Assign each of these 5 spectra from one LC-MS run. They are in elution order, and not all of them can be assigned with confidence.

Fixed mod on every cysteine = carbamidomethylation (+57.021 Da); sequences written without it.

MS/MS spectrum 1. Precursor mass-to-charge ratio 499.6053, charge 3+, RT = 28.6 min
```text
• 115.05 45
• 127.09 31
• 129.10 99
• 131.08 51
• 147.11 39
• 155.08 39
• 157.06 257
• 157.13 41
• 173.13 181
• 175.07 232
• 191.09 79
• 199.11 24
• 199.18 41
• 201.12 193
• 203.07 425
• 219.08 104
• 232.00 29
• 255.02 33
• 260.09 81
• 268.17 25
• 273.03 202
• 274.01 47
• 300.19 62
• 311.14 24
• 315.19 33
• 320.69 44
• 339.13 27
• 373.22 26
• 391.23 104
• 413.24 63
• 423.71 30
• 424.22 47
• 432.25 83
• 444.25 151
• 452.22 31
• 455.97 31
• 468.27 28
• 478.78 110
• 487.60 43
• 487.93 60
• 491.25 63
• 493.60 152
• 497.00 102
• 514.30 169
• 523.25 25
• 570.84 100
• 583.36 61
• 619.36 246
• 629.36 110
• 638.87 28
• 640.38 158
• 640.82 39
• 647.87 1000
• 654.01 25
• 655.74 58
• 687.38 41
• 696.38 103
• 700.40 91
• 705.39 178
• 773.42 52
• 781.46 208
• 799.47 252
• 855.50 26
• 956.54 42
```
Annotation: int. GP-CO 127.09; y1-H2O 129.10; y1 147.11; int. GP 155.08; a2 175.07; b2 203.07; b3 260.09; int. GPL 268.17; y6++ 320.69; b4-H2O 339.13; y12+++ 413.24; y13+++ 432.25; y4 444.25; b5-H2O 452.22; y9++ 478.78; prec-H2O+++ 493.60; y10++ 514.30; b6-H2O 523.25; y11++ 570.84; y12++ 619.36; y13-H2O++ 638.87; y13++ 647.87; y14-H2O++ 696.38; y14++ 705.39; y8 855.50; y9 956.54
Top hit: SDGPLATSKPVPAEK, very high
Theoretical neutral mass: 1495.7882 Da
Protein's organism: Homo sapiens
Residues the ladder does not order: S8-K9, P10-V11, P12-E14

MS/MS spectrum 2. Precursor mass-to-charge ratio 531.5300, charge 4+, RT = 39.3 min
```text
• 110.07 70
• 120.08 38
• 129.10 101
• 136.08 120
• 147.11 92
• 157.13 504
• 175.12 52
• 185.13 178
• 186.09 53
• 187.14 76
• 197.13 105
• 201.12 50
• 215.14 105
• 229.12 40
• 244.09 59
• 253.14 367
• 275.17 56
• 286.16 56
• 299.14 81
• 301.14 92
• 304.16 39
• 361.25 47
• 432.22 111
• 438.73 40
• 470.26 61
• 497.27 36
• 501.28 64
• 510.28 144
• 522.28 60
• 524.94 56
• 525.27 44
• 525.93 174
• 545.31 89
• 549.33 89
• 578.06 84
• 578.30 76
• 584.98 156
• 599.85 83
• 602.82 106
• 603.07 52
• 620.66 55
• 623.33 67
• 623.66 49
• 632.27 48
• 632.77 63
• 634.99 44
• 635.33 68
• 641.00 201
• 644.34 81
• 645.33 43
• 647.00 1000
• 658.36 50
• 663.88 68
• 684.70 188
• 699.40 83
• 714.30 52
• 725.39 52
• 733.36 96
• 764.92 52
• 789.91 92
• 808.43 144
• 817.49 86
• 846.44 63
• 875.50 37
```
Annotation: imm H 110.07; a2 157.13; b2 185.13; y2-H2O 215.14; y16+++ 584.98; y17+++ 623.33; y18+++ 647.00; y12++ 663.88; y19+++ 684.70; y13++ 699.40; y14++ 764.92; y15++ 808.43
Top hit: ALADHSMAQ(+0.98)TPRLIDGIVLT, moderate; or ALADHSMAQTPRLIDGIVLT via the M+1 peak, very low
A deamidated peptide is hard to tell from a heavier isotope of the unmodified one.
Protein's organism: Homo sapiens

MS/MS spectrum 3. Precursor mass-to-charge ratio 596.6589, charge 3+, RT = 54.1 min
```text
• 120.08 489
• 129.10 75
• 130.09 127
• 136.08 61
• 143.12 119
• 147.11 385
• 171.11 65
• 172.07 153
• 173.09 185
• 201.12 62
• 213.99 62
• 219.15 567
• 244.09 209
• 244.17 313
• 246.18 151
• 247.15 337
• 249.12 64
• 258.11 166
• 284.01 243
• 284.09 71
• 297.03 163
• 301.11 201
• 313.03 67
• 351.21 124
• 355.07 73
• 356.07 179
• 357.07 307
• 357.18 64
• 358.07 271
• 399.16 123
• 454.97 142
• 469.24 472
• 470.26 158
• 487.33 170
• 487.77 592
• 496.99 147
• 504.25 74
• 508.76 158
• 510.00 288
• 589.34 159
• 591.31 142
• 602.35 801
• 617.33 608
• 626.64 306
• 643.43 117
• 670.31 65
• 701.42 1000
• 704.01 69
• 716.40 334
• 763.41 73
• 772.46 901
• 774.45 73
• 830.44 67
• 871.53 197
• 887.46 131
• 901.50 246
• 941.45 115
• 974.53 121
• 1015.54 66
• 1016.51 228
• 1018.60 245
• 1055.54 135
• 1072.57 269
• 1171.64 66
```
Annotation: imm F 120.08; y1-H2O 129.10; y1-NH3 130.09; int. AV-CO 143.12; y1 147.11; int. AV 171.11; int. GN 172.07; a2 219.15; int. NE 244.09; y4++ 244.17; y2 246.18; b2 247.15; int. GEA 258.11; int. GNE 301.11; y6++ 351.21; int. DQL 357.18; y4 487.33; b5 504.25; a6 589.34; y5 602.35; b6 617.33; y6 701.42; b7 716.40; y7 772.46; b9 887.46; y8 901.50; y9 1015.54; b10 1016.51; y10-NH3 1055.54; y10 1072.57; y11 1171.64
Top hit: FVGEALVGNEAVDQLVK, very high
Theoretical neutral mass: 1786.9465 Da
Protein's organism: Homo sapiens
Residues the ladder does not order: F1-V2, G3-A5, Q14-L15

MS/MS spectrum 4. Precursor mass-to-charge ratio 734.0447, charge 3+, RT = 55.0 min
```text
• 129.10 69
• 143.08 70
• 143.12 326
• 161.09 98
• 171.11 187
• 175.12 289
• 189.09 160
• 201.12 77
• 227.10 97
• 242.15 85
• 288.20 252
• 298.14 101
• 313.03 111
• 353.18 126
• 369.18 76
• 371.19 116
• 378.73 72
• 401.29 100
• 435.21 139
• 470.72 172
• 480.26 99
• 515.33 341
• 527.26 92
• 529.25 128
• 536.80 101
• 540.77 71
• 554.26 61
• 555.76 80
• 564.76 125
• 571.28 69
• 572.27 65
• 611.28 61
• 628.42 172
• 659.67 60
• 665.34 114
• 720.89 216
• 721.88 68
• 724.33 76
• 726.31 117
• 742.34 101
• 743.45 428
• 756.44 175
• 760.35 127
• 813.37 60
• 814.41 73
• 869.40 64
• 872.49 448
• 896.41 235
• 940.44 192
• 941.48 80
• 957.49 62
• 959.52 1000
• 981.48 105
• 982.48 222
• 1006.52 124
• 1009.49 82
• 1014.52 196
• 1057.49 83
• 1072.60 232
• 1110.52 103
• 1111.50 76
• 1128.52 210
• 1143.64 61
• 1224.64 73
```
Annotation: int. AA 143.08; a2 161.09; y1 175.12; b2 189.09; int. LS 201.12; int. PE 227.10; y2 288.20; int. PEA 298.14; b4-H2O 369.18; y3 401.29; y8++ 480.26; y4 515.33; y9++ 536.80; int. PTTNGT 572.27; y5 628.42; y13++ 720.89; b8-H2O 742.34; y6 743.45; b8 760.35; y7 872.49; y8 959.52; y19++ 1006.52; b11 1057.49; y9 1072.60; b12-H2O 1110.52; b12-NH3 1111.50; b12 1128.52; y10 1143.64
Top hit: STPTTNGTPEAALSEDINLIR, very high
Theoretical neutral mass: 2199.1019 Da
Protein's organism: Homo sapiens
Residues the ladder does not order: S1-T2, P3-T8, P9-A11

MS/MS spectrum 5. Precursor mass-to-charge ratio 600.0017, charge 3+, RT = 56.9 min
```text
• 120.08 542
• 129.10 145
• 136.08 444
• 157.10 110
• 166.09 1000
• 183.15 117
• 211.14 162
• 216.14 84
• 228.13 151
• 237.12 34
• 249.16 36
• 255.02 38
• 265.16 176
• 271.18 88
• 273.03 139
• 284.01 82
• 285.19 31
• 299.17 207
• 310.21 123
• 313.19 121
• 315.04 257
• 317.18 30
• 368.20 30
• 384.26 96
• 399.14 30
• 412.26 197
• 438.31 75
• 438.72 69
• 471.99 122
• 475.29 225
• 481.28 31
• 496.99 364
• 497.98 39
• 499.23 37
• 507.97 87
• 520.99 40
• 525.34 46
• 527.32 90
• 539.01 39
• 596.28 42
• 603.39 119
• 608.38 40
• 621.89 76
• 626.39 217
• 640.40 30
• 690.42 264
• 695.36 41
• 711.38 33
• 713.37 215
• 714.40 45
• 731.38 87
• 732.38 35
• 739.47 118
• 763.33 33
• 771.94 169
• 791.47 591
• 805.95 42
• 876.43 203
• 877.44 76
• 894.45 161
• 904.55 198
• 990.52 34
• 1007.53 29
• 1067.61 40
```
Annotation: imm F 120.08; a2 129.10; imm Y 136.08; b2 157.10; y1 166.09; int. PI-CO 183.15; int. PI 211.14; int. SK 216.14; b3 228.13; y2 265.16; a4 271.18; b4 299.17; int. PIV 310.21; int. SKP 313.19; int. TSK 317.18; a5 384.26; b5 412.26; int. KPIV 438.31; y4 475.29; b6-H2O 481.28; y5 603.39; y6 690.42; b8-H2O 713.37; b8 731.38; y7 791.47; b9-H2O 876.43; b9 894.45; y8 904.55; b10 1007.53; y9 1067.61
Top hit: VGAAISMTYITSKPIVF, very high
Theoretical neutral mass: 1796.9746 Da
Protein's organism: Homo sapiens
Residues the ladder does not order: V1-G2, S6-T8, P14-I15

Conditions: The biological material was derived from Homo sapiens. Dissociation method: HCD.